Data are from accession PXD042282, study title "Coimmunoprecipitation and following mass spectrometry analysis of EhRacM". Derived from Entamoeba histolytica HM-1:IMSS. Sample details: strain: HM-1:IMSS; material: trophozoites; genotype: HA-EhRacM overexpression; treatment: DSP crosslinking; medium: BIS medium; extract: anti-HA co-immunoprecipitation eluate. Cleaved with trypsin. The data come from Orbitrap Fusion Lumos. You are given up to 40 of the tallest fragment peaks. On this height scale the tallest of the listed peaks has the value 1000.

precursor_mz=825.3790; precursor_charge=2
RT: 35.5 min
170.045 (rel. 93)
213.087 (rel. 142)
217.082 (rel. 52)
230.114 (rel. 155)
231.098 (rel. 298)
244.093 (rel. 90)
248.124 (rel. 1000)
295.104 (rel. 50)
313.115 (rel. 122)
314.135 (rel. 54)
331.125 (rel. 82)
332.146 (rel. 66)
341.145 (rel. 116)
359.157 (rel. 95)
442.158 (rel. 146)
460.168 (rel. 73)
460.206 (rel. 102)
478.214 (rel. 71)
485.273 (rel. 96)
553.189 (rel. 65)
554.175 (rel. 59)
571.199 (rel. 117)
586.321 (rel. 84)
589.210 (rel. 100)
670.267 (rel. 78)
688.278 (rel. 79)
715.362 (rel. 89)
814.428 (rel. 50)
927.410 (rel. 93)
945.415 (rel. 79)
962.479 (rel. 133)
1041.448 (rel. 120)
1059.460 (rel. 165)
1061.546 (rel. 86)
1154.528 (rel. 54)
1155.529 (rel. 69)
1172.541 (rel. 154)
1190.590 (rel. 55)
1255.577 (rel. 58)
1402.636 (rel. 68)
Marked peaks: 248.124 y2, 478.214 y4, 962.479 y8, 1061.546 y9, 1190.590 y10, 217.082 b2, 331.125 b3, 460.168 b4, 589.210 b5, 688.278 b6, 945.415 b8, 1059.460 b9, 1172.541 b10, 1402.636 b12, 230.114 y2-H2O, 231.098 y2-NH3, 359.157 y3-H2O, 460.206 y4-H2O, 313.115 b3-H2O, 442.158 b4-H2O, 571.199 b5-H2O, 670.267 b6-H2O, 927.410 b8-H2O, 1041.448 b9-H2O, 1154.528 b10-H2O, 1255.577 b11-H2O, 244.093 internal NE, 314.135 internal TET-H2O, 332.146 internal TET, 485.273 internal KENI, 1155.529 b10-H2O isotope
Matches: {"ESNEEVKENITETQ": "almost certain"}
Formula: C66H108N18O31; Precursor mass error: +0.4 ppm; Backbone bonds with an ion: 9 of 13; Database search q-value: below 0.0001; Residues whose order the peaks leave open: E1-S2, K7-E8, T11-E12, T13-Q14